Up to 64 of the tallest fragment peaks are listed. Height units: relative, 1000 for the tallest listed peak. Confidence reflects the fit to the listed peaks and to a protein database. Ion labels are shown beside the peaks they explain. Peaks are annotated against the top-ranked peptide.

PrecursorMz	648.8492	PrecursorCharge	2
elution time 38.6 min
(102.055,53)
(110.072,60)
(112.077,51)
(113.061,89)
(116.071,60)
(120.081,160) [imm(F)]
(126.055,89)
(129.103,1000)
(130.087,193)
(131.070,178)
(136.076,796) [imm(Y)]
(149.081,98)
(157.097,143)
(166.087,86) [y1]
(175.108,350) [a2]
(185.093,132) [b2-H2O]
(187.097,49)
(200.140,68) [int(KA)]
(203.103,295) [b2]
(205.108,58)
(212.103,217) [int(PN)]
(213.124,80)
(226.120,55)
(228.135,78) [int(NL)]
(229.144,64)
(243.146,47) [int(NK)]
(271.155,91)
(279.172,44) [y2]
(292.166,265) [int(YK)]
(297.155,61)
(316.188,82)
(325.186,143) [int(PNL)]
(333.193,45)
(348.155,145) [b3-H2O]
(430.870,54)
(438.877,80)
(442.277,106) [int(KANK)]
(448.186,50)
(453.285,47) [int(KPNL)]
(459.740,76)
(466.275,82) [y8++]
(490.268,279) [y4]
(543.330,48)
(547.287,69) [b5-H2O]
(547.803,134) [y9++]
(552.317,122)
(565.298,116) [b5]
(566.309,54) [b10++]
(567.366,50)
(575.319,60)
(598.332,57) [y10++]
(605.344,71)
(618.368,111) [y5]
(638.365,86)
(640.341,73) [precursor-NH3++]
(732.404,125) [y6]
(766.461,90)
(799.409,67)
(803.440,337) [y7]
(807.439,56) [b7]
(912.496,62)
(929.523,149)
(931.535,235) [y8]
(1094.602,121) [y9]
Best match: TTYKANKPNLF
Assignment confidence: 0.99
Matched intensity: 57%; Precursor neutral mass: 1295.684 Da; Termini: one end was not made by the enzyme; Stretches of unproven order: P8-N9

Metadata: Organism(s): Arabidopsis thaliana. The sample: material: Leaf; genotype: wild type; treatment: salicylic acid. The peptides come from proteins digested with trypsin. Instrument used: Q Exactive HF.